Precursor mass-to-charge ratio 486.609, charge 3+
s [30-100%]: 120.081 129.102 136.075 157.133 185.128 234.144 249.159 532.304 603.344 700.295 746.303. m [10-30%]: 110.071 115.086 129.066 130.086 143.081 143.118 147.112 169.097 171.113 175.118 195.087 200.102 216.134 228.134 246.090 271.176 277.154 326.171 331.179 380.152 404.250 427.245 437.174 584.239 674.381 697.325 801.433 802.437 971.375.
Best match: ALMGGLLGAAAGAGISK
ID confidence: 99%
Modifications: none; Molecular formula: C63H112N18O19S; Bond coverage: 8 of 16; Observed mass: 1456.805 Da
Fragment annotation: 157.13 is a2; 532.30 is y6; 603.34 is y7; 234.14 is y2; 185.13 is b2; 129.10 is y1-H2O; 802.44 is y10; 404.25 is y4; 674.38 is y8; 246.09 is MGG internal; 147.11 is y1; 228.13 is GGL internal; 200.10 is GAA internal; 130.09 is y1-NH3; 216.13 is y2-H2O

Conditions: The peptides come from proteins digested with trypsin. MS used: Q Exactive. Where isotope peaks gave a fragment's charge, it was converted to its singly charged m/z.